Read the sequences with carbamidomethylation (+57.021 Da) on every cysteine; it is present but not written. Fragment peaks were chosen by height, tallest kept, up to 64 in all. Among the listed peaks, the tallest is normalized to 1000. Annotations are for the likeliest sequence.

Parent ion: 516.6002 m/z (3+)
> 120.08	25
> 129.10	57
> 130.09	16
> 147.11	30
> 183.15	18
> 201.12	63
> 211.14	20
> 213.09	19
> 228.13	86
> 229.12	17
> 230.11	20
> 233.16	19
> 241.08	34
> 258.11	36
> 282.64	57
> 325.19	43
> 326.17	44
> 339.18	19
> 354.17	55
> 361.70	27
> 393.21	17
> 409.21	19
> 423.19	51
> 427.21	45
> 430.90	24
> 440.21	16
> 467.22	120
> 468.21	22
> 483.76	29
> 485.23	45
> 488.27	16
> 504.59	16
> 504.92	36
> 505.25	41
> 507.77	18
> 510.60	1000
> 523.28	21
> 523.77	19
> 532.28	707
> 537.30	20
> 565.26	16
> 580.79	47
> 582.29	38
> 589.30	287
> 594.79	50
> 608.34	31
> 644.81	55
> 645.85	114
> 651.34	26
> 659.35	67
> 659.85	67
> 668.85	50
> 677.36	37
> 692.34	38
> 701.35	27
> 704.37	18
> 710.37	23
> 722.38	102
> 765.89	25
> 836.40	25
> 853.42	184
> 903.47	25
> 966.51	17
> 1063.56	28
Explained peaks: 147.11 y1 +K, 409.21 y3 +FD, 537.30 y4 +K, 608.34 y5 +A, 722.38 y6 +N, 361.70 y6 2+, 853.42 y7 +M, 427.21 y7 2+, 966.51 y8 +L, 483.76 y8 2+, 1063.56 y9 +P, 532.28 y9 2+, 589.30 y10 2+ +N, 393.21 y10 3+, 645.85 y11 2+ +I, 430.90 y11 3+, 710.37 y12 2+ +E, 258.11 b2 +QE, 485.23 b4 +IN, 582.29 b5 +P, 129.10 y1-H2O, 130.09 y1-NH3, 704.37 y6-H2O, 836.40 y7-NH3, 523.28 y9-H2O 2+, 523.77 y9-NH3 2+, 580.79 y10-NH3 2+, 241.08 b2-NH3, 354.17 b3-NH3, 467.22 b4-H2O, 468.21 b4-NH3, 565.26 b5-NH3, 677.36 b6-H2O, 692.34 b12-H2O 2+, 230.11 a2, 510.60 parent-H2O 3+, 183.15 int(PL-CO), 211.14 int(PL), 228.13 int(IN), 325.19 int(INP), 120.08 imm F
Top candidate: QEINPLMNAKFDK [confident]
PTMs: none
Chemical formula: C68H110N18O21S
Precursor mass error: -1.7 ppm
Matched intensity: 81%
Measured neutral mass: 1546.779 Da
Order not fixed by the main ion series: F11-D12

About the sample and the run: Recorded for this sample: run type: standard. The spectra were recorded with HCD fragmentation. The peptides are synthetic standards.